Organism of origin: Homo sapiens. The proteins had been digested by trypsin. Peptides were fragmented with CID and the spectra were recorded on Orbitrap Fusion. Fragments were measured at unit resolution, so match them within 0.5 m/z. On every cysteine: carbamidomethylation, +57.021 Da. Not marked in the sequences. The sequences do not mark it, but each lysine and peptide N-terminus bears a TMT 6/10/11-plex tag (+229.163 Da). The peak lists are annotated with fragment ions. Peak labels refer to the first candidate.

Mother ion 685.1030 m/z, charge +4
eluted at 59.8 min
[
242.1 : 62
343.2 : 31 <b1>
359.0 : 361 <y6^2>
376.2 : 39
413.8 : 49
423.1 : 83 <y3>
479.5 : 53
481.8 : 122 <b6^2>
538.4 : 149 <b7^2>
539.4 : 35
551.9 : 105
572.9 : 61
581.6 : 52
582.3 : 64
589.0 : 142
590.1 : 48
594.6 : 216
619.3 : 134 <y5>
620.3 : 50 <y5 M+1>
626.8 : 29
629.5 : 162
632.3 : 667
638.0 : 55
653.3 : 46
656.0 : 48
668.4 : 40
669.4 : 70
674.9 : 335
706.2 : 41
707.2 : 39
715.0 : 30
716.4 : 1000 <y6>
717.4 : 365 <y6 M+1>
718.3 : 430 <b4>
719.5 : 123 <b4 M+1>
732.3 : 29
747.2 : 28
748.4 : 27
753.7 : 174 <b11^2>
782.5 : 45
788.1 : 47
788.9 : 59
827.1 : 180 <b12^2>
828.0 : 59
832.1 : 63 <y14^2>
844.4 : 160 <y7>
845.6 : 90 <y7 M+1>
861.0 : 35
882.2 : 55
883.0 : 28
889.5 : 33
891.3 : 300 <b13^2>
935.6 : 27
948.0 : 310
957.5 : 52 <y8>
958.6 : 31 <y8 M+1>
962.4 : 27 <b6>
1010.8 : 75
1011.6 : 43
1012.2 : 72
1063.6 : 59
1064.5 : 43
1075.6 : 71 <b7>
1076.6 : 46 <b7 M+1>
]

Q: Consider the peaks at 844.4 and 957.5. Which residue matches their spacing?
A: For a gap of 113.1, the match is leucine or isoleucine (L/I), with residue mass 113.1.

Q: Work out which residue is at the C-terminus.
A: Arginine, R.

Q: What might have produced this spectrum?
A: LSCQPM(ox)LSLDDFQLQPPVTFR
Est. probability: 0.99

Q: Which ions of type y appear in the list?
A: y3, y5, y6, y7, y8 and y14.

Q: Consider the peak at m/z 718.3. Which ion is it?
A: What appears at m/z 718.3 is b4, namely the first 4 residues (LSCQ), charge 1+.